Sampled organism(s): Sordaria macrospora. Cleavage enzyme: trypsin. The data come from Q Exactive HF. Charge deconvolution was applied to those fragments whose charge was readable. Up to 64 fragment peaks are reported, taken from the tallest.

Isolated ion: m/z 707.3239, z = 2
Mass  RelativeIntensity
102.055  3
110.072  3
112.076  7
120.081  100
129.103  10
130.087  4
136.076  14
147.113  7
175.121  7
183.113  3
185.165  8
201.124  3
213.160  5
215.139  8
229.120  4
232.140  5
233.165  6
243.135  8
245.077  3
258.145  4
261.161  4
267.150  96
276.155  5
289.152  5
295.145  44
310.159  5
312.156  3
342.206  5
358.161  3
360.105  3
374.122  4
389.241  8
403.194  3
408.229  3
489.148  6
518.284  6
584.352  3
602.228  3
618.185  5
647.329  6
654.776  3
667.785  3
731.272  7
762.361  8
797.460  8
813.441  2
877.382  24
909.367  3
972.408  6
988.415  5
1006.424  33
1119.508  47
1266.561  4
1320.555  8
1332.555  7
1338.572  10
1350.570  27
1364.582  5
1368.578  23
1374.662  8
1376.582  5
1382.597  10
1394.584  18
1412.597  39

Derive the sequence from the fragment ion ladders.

The precursor m/z of 707.3239 at charge 2+ translates to a neutral mass of 1412.633 Da.

y ions, from the C-terminus, starting at water plus a proton (19.018):
y1 147.113: +128.095 = K
y2 276.155: +129.042 = E
y3 389.241: +113.086 = L/I
y4 518.284: +129.043 = E
y5 647.329: +129.045 = E
y6 762.361: +115.032 = D
y7 877.382: +115.021 = D
y8 1006.424: +129.042 = E
y9 1119.508: +113.084 = L/I
Gap from the last y ion to MH+: 294.13 = a mass that would fit F + F

Reading from the N-terminal end, the b series starts at a proton (1.007):
b2 295.145: +294.138 = a mass that would fit F + F
b3 408.229: +113.084 = L/I

That gives (294.138 Da)LEDDEELEK; these steps do not settle the rest. Any L could be I.

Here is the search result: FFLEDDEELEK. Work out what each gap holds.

- FF: calculated 294.137, observed 294.138
The whole peptide comes to 1412.635 Da, against 1412.633 measured.

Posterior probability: 0.99
Fragment assignments: imm. E (102.06) | imm. F (120.08) | y1-H2O (129.10) | y1-NH3 (130.09) | y1 (147.11) | int(LE-CO) (215.14) | int(FL-CO) (233.17) | int(LE) (243.14) | int(ED) (245.08) | y2-H2O (258.15) | int(FL) (261.16) | a2 (267.15) | y2 (276.16) | b2 (295.15) | int(LED) (358.16) | int(EDD) (360.11) | int(DEE) (374.12) | y3 (389.24) | b3 (408.23) | int(EDDE) (489.15) | y4 (518.28) | y5 (647.33) | y6 (762.36) | y7 (877.38) | y8-H2O (988.42) | y8 (1006.42) | y9 (1119.51)